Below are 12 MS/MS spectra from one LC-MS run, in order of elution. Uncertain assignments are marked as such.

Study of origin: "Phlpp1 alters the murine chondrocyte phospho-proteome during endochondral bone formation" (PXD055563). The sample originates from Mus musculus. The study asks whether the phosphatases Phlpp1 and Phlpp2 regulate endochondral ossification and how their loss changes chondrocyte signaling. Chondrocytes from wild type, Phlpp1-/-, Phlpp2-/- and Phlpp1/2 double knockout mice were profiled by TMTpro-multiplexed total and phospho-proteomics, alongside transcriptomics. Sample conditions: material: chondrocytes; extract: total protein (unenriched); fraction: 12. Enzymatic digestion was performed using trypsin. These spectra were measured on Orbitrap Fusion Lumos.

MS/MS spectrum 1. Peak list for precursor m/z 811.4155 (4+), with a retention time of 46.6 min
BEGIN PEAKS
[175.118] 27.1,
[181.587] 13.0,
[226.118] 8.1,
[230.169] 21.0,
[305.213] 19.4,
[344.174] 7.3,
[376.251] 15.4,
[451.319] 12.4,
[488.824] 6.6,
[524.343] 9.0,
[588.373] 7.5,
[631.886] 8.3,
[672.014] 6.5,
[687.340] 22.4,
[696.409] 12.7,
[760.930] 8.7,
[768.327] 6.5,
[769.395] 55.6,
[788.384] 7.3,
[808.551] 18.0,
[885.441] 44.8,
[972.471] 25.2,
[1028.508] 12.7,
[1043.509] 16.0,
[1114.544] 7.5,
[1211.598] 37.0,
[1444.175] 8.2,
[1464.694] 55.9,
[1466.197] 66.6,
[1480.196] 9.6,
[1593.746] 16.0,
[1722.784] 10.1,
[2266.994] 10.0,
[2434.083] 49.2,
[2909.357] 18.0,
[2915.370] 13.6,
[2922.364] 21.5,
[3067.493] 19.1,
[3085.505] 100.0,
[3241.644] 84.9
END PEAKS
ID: [+304.2071]-AK[+304.2071]PAAQSEEETATSPAASPTPQSAER + a sodium ion in place of a proton (+21.982 Da) (site open)
Conf.: high
Measured neutral mass: 3241.633 Da
Peaks accounted for: 885.441 = y8 | 1211.598 = y12 | 175.118 = y1 | 972.471 = y9 | 687.340 = y6 | 305.213 = whole tag | 808.551 = b2 | 1043.509 = y10 | 376.251 = b1 | 696.409 = b8++ | 1722.784 = y17 | 2266.994 = y22 | 524.343 = b5++ | 760.930 = b9++ | 631.886 = b7++ | 588.373 = b6++ | 1114.544 = y11 | 344.174 = y6++ | 788.384 = y7 | 488.824 = b4++

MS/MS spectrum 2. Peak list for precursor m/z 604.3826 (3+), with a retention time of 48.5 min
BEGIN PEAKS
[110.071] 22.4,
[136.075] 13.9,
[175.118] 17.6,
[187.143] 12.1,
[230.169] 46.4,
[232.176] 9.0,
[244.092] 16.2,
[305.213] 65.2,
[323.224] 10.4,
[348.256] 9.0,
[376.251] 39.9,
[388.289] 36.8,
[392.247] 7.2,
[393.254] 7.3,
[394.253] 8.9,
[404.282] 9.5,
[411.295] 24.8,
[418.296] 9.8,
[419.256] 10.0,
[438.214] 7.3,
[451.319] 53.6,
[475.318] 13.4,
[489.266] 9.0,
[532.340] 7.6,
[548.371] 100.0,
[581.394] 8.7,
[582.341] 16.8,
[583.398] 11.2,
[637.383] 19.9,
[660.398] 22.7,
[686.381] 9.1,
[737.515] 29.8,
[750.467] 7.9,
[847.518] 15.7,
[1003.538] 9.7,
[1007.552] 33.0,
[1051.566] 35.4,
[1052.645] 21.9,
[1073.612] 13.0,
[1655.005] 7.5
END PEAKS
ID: [+304.2071]-K[+304.2071]PEPTTPK[+304.2071] isolated at M+1
Conf.: very high
Calculated mass: 1809.1182 Da | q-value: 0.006 | Measured neutral mass: 1810.126 Da (M+1 peak)
Peaks accounted for: 548.371 = y2 | 305.213 = whole tag | 451.319 = y1 | 737.515 = b1 | 847.518 = y5 | 1073.612 = y7 | 750.467 = y4

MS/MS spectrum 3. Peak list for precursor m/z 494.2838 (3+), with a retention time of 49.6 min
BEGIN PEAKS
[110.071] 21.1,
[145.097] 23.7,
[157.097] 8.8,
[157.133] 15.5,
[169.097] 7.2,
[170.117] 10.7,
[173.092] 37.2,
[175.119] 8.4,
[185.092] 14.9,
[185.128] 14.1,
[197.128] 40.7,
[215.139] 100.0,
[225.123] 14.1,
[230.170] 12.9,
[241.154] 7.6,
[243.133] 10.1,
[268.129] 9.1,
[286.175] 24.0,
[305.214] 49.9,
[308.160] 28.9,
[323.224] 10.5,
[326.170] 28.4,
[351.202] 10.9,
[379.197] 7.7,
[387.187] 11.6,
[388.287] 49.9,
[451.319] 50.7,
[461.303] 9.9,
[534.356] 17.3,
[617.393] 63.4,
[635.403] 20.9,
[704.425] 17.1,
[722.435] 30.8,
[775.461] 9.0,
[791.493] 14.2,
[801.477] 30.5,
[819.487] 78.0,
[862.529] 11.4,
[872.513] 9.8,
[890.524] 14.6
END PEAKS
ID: unassigned
Measured neutral mass: 1479.830 Da

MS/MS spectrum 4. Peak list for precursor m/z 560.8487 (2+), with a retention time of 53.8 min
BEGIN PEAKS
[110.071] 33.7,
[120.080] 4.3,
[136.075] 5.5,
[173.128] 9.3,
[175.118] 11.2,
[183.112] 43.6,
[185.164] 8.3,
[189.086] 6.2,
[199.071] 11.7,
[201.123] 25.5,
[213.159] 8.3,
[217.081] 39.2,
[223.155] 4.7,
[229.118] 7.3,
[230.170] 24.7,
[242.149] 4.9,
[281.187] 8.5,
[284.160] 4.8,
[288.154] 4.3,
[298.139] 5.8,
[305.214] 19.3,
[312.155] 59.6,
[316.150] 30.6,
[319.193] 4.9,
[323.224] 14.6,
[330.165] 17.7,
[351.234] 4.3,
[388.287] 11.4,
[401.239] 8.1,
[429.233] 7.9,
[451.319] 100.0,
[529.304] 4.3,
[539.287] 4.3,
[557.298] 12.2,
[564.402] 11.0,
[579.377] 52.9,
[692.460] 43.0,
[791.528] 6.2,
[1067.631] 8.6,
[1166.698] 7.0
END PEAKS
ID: ISEVLQK[+304.2071]
Conf.: very high
Calculated mass: 1119.6824 Da | Mass error: +0.4 ppm | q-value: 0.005 | Measured neutral mass: 1119.683 Da
Peaks accounted for: 451.319 = y1 | 312.155 = b3-H2O | 579.377 = y2 | 183.112 = b2-H2O | 692.460 = y3 | 217.081 = int. SE | 316.150 = int. SEV | 201.123 = b2 | 305.214 = whole tag | 330.165 = b3 | 199.071 = int. SE-H2O | 173.128 = a2 | 185.164 = int. VL-CO | 213.159 = int. VL | 401.239 = a4 | 429.233 = b4 | 229.118 = int. EV | 189.086 = int. SE-CO | 791.528 = y4 | 298.139 = int. SEV-H2O | 242.149 = int. LQ

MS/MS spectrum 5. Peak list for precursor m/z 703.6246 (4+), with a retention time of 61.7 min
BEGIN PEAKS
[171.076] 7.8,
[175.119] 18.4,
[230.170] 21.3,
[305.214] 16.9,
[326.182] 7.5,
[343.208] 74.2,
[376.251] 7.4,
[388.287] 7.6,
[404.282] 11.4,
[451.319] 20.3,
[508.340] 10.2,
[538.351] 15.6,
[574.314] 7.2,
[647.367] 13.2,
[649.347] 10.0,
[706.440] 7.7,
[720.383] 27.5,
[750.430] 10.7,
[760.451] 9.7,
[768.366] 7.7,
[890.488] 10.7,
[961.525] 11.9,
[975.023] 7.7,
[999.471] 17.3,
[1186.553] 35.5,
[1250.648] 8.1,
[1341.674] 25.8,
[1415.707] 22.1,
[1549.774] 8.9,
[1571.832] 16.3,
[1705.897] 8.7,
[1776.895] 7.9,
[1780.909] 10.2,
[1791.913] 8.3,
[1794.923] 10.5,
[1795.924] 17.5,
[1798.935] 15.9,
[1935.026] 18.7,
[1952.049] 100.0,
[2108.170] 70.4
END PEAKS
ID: [+304.2071]-GETGALGAP[+15.9949]GAPGPP[+15.9949]GSP[+15.9949]GPAGPTGK[+304.2071]
Conf.: very low
Runners-up: [+304.2071]-GETGALGAP[+15.9949]GAP[+15.9949]GPPGSP[+15.9949]GPAGPTGK[+304.2071] (very low); [+304.2071]-GETGALGAP[+15.9949]GAP[+15.9949]GPP[+15.9949]GSPGPAGPTGK[+304.2071] (very low); [+304.2071]-GETGALGAPGAP[+15.9949]GPP[+15.9949]GSP[+15.9949]GPAGPTGK[+304.2071] (very low)
The site of the modification is ambiguous.
Measured neutral mass: 2810.469 Da
Peaks accounted for (top candidate): 720.383 = b5 | 451.319 = y1 | 305.214 = whole tag | 961.525 = b8 | 890.488 = b7 | 508.340 = y2 | 649.347 = b4 | 706.440 = y4 | 574.314 = b3-H2O

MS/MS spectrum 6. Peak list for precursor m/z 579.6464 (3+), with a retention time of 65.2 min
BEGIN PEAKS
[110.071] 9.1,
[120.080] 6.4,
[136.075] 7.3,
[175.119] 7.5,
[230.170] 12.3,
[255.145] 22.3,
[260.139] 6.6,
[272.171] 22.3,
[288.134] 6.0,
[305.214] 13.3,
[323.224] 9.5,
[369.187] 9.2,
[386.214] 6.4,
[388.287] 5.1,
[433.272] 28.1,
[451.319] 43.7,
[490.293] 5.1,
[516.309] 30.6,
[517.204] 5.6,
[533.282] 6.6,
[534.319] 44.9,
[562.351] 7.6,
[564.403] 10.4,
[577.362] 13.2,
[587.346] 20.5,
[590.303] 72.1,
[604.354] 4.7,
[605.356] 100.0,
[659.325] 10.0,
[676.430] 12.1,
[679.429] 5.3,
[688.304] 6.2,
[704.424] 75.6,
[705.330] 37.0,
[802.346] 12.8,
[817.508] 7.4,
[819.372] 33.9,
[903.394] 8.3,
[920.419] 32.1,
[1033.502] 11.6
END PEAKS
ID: [+304.2071]-QTAVITNN[+0.9840]GFNPR
Conf.: very high
Calculated mass: 1735.9178 Da | Mass error: -0.2 ppm | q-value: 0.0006 | Measured neutral mass: 1735.917 Da
Peaks accounted for: 605.356 = b3 | 704.424 = b4 | 590.303 = y5 | 534.319 = b2 | 705.330 = y6 | 819.372 = y7 | 920.419 = y8 | 516.309 = b2-H2O | 433.272 = b1 | 272.171 = y2 | 255.145 = y2-NH3 | 587.346 = b3-H2O | 305.214 = whole tag | 577.362 = a3 | 802.346 = y7-NH3 | 676.430 = a4 | 1033.502 = y9 | 369.187 = y3-NH3 | 903.394 = y8-NH3 | 175.119 = y1 | 817.508 = b5 | 533.282 = y4 | 120.080 = F immonium | 386.214 = y3 | 688.304 = y6-NH3

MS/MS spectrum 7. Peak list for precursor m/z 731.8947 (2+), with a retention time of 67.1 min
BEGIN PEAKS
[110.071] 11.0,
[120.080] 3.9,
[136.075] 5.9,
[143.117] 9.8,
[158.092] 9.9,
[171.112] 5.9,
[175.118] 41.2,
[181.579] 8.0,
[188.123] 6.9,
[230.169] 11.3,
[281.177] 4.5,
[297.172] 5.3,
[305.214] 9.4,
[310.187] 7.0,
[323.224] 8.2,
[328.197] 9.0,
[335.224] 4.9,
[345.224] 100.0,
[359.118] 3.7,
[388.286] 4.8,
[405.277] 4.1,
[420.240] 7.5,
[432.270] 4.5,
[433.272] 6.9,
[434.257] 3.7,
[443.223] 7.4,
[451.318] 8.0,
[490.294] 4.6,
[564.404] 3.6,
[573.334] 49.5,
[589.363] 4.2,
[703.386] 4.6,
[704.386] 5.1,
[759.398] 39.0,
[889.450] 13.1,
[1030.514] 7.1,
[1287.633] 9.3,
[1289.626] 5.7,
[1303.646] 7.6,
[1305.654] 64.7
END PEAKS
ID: [+304.2071]-QGVDADIN[+0.9840]GLR
Conf.: very high
Calculated mass: 1461.7748 Da | Mass error: +0.0 ppm | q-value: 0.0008 | Measured neutral mass: 1461.775 Da
Peaks accounted for: 345.224 = y3 | 573.334 = y5 | 175.118 = y1 | 759.398 = y7 | 158.092 = y1-NH3 | 143.117 = int. GL-CO | 305.214 = whole tag | 328.197 = y3-NH3 | 443.223 = y4-NH3 | 1030.514 = y10 | 433.272 = b1 | 171.112 = int. GL | 704.386 = b4 | 490.294 = b2 | 589.363 = b3 | 405.277 = a1

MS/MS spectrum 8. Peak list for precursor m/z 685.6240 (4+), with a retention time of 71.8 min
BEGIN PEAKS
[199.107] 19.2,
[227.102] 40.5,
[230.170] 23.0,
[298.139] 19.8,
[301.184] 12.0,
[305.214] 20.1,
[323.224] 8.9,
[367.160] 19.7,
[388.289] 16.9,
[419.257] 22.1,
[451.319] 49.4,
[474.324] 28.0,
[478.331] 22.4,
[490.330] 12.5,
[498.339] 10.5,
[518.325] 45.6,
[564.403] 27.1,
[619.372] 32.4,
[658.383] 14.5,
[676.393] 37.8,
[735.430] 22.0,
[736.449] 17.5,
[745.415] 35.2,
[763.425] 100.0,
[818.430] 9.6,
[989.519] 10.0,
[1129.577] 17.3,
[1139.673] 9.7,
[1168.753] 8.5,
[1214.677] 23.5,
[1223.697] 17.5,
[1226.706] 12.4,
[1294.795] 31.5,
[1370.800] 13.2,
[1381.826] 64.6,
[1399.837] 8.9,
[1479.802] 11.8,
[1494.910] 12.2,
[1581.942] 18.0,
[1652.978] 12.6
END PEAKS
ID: [+304.2071]-GGVTGSPEASISGS[+79.9663]K[+304.2071]GDLK[+304.2071]
Conf.: moderate
Runners-up: [+304.2071]-GGVTGSPEAS[+79.9663]ISGSK[+304.2071]GDLK[+304.2071] (very low); [+304.2071]-GGVTGSPEASIS[+79.9663]GSK[+304.2071]GDLK[+304.2071] (very low)
The site of the modification is ambiguous.
Measured neutral mass: 2738.467 Da
Peaks accounted for (top candidate): 763.425 = b6 | 1381.826 = y8-H3PO4 | 451.319 = y1 | 518.325 = b3 | 227.102 = int. PE | 676.393 = b5 | 745.415 = b6-H2O | 619.372 = b4 | 1294.795 = y7-H3PO4 | 564.403 = y2 | 419.257 = b2 | 735.430 = a6 | 305.214 = whole tag | 298.139 = int. PEA | 199.107 = int. PE-CO | 1581.942 = y10-H3PO4 | 736.449 = y4 | 1129.577 = b10-H2O | 658.383 = b5-H2O | 1652.978 = y11-H3PO4 | 490.330 = a3 | 1494.910 = y9-H3PO4 | 1479.802 = y8 | 989.519 = b8 | 1168.753 = y5

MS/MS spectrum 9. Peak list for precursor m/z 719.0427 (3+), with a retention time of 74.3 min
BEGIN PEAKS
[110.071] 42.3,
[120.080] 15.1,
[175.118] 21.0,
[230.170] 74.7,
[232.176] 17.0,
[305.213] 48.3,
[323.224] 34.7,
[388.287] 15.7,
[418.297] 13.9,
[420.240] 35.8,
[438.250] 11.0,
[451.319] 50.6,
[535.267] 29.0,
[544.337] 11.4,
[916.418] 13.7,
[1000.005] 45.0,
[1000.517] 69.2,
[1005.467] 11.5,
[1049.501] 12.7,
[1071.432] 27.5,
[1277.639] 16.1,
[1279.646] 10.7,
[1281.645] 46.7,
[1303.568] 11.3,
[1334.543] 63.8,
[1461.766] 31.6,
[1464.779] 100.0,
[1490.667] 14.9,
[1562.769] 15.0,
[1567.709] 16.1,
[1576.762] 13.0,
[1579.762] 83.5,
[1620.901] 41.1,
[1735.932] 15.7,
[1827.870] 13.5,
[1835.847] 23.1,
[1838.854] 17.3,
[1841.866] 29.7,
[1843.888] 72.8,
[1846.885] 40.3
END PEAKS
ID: [+304.2071]-DGSLASNPYSGDLTK[+304.2071] with a sodium ion in place of a proton (+21.982 Da) (unlocalised)
Conf.: very low
Runners-up: [+304.2071]-MRGYHGDRGSHPRPAR isolated at M+1 (very low)
Another sequence also explains some of the peaks.
Measured neutral mass: 2154.106 Da
Peaks accounted for (top candidate): 451.319 = y1 | 305.213 = whole tag | 420.240 = b1 | 1490.667 = b12

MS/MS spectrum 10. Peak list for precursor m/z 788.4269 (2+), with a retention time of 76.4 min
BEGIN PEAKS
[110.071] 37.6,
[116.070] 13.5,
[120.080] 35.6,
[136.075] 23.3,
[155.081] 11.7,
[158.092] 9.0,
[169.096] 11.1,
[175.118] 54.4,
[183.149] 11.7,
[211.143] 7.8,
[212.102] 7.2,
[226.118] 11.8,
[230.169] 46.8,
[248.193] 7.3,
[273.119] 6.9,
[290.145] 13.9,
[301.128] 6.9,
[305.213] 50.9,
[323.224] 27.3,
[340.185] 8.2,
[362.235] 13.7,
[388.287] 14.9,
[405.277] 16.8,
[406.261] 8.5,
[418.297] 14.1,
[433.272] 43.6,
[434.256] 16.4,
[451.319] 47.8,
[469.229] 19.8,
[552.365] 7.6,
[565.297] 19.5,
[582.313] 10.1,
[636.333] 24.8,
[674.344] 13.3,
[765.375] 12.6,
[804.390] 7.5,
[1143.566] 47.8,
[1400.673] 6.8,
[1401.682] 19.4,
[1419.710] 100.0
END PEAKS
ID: [+304.2071]-QPLEELAAEDR isolated at M+1
Conf.: low
Measured neutral mass: 1574.839 Da (M+1 peak)
Peaks accounted for: 175.118 = y1 | 305.213 = whole tag | 433.272 = b1 | 405.277 = a1 | 290.145 = y2 | 674.344 = y6 | 158.092 = y1-NH3 | 273.119 = y2-NH3

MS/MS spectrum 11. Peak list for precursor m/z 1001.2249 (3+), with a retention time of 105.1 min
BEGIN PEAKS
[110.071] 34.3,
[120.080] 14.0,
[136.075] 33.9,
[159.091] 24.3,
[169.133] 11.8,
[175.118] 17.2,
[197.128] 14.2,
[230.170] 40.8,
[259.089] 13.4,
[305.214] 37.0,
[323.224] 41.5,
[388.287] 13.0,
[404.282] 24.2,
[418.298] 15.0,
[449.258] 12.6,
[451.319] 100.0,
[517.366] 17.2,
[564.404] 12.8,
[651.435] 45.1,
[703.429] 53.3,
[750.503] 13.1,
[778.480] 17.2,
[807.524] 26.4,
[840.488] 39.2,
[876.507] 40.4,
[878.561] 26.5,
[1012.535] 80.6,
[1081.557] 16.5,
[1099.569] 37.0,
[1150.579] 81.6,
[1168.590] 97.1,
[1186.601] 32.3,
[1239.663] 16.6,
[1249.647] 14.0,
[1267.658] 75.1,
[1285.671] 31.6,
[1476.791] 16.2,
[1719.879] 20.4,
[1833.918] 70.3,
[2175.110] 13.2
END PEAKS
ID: [+304.2071]-VLGEHGDSSVPVWSGVNVAGVSLK[+304.2071]
Conf.: very high
Calculated mass: 3000.6530 Da | Mass error: -0.0 ppm | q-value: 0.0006 | Measured neutral mass: 3000.653 Da
Peaks accounted for: 451.319 = y1 | 1168.590 = b9-H2O | 1012.535 = b7 | 1267.658 = b10-H2O | 703.429 = b4 | 651.435 = y3 | 840.488 = b5 | 305.214 = whole tag | 1099.569 = b8 | 110.071 = H immonium | 1186.601 = b9 | 1285.671 = b10 | 878.561 = y6 | 807.524 = y5 | 159.091 = W immonium | 404.282 = b1 | 517.366 = b2 | 1081.557 = b8-H2O | 197.128 = int. VP | 750.503 = y4 | 564.404 = y2 | 449.258 = b6++ | 169.133 = int. VP-CO

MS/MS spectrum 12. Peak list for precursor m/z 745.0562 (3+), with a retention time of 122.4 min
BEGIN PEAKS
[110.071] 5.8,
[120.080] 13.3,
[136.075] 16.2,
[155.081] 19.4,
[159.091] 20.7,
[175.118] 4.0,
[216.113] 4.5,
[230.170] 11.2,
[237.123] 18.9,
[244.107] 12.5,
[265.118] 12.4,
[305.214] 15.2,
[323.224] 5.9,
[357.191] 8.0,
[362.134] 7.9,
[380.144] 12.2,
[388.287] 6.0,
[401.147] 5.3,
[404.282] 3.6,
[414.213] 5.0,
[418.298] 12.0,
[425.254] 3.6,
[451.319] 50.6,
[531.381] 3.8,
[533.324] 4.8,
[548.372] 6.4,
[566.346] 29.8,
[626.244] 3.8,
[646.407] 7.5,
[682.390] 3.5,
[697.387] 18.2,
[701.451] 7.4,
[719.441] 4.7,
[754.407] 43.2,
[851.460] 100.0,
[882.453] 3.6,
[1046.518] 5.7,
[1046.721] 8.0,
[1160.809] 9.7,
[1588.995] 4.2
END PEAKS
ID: TYDTYVGIGWLIPGMDK[+304.2071]
Conf.: high
Calculated mass: 2232.1461 Da | Mass error: +0.3 ppm | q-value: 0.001 | Measured neutral mass: 2232.147 Da
Peaks accounted for: 851.460 = y5 | 451.319 = y1 | 754.407 = y4 | 566.346 = y2 | 159.091 = W immonium | 155.081 = int. PG | 237.123 = a2 | 697.387 = y3 | 136.075 = Y immonium | 305.214 = whole tag | 244.107 = int. GW | 265.118 = b2 | 380.144 = b3 | 357.191 = int. IGW | 362.134 = b3-H2O | 401.147 = int. PGMD | 414.213 = int. GIGW | 216.113 = int. GW-CO | 626.244 = b5-H2O